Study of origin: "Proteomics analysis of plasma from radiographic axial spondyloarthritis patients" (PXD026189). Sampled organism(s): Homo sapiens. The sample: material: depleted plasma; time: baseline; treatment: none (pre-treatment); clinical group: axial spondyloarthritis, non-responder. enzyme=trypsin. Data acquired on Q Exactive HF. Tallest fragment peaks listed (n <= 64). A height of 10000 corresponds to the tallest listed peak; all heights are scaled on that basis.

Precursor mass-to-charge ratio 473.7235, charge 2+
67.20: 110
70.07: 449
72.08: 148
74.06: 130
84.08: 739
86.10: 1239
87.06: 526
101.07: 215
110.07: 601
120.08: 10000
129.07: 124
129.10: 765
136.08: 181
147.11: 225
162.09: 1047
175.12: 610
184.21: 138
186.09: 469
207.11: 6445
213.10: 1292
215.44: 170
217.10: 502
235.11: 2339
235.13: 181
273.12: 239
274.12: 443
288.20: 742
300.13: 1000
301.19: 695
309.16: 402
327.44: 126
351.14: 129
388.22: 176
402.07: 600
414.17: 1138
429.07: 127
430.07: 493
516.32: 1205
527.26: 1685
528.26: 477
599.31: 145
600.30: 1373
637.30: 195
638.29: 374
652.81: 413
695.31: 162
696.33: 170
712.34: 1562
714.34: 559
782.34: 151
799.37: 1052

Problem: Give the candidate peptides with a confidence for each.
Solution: FSGQLNSHG, probability 0.99

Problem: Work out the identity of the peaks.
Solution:
m/z 86.10: Imm-L/I
m/z 87.06: Imm-N
m/z 101.07: Imm-Q
m/z 110.07: Imm-H
m/z 120.08: Imm-F
m/z 186.09: int(GQ)
m/z 207.11: a2
m/z 213.10: y2
m/z 217.10: b2-H2O
m/z 235.11: b2
m/z 273.12: int(SGQ)
m/z 274.12: b3-H2O
m/z 300.13: y3
m/z 414.17: y4
m/z 527.26: y5
m/z 637.30: y6-H2O
m/z 638.29: y6-NH3
m/z 695.31: y7-NH3
m/z 712.34: y7
m/z 782.34: y8-NH3
m/z 799.37: y8

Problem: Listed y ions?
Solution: y2, y3, y4, y5, y7 and y8.

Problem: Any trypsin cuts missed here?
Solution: The peptide contains none.